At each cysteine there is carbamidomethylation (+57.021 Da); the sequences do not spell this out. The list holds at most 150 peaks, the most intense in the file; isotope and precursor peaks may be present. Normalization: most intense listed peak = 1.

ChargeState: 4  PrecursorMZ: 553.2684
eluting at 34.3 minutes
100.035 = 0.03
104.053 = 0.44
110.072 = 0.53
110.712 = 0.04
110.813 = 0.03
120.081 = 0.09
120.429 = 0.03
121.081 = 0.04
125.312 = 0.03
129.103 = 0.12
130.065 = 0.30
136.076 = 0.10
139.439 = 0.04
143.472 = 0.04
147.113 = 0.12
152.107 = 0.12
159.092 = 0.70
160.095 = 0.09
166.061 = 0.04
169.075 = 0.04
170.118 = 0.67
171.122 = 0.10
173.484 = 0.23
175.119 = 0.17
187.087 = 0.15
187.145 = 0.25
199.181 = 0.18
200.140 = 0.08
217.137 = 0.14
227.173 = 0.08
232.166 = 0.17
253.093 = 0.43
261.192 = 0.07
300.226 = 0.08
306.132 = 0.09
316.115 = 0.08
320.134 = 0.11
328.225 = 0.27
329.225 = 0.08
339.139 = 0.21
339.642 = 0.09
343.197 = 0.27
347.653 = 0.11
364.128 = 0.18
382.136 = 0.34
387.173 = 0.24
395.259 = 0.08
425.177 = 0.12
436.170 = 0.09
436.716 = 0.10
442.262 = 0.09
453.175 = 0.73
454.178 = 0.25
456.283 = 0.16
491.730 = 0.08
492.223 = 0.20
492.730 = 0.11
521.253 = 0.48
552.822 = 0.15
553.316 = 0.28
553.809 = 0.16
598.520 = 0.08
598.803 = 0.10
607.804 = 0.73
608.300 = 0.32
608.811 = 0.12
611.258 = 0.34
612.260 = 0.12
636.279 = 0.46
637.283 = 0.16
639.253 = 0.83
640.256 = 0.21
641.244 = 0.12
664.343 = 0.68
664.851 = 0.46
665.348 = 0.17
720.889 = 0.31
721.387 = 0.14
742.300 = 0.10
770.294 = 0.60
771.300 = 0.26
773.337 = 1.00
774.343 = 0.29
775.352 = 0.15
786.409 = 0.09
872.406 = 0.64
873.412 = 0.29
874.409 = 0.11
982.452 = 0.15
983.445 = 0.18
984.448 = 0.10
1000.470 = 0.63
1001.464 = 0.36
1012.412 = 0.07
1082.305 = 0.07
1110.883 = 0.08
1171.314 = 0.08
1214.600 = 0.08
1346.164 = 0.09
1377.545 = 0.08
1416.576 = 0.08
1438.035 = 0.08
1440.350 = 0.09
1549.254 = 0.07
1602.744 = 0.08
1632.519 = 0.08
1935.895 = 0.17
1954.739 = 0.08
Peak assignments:
ion	m/z
y1+	175.119
y4+	521.253
y5+	636.279
y6+	773.337
y6++	387.173
y7+	872.406
y8+	1000.470
y9+	1214.600
y9++	607.804
y10++	664.343
y11++	720.889
y12++	786.409
b2+	253.093
b3+	382.136
b4+	453.175
b5+	639.253
b5++	320.134
b6+	770.294
y8-H2O+	982.452
y8-NH3+	983.445
y8-H2O++	491.730
y8-NH3++	492.223
y9-H2O++	598.803
b3-H2O+	364.128
a4+	425.177
a5+	611.258
a6+	742.300
DEA internal	316.115
LK(hib) internal	328.225
K(hib)Q internal	343.197
LK(hib)Q internal	456.283
M immonium	104.053
H immonium	110.072
W immonium	159.092
W immonium iso1	160.095
LK(hib) internal iso1	329.225
b4+ iso1	454.178
y9++ iso1	608.300
a5+ iso1	612.260
y5+ iso1	637.283
b5+ iso1	640.256
y11++ iso1	721.387
b6+ iso1	771.300
y6+ iso1	774.343
y6+ iso2	775.352
y7+ iso1	873.412
y7+ iso2	874.409
y8-NH3+ iso1	984.448
y8+ iso1	1001.464
Match: HDEAWMILK(hib)QVHDTNMR (good, 90%)
Modifications: hydroxyisobutyrylation on K9
Precursor mass error: +1.7 ppm
Measured neutral mass: 2209.044 Da
Order not shown by the fragments: H1-D2, T14-M16

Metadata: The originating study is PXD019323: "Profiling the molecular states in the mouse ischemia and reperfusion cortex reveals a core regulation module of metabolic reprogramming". The analysed material came from Mus musculus. The protease here was trypsin. The instrument in this experiment was Q Exactive Plus; ions were fragmented by HCD.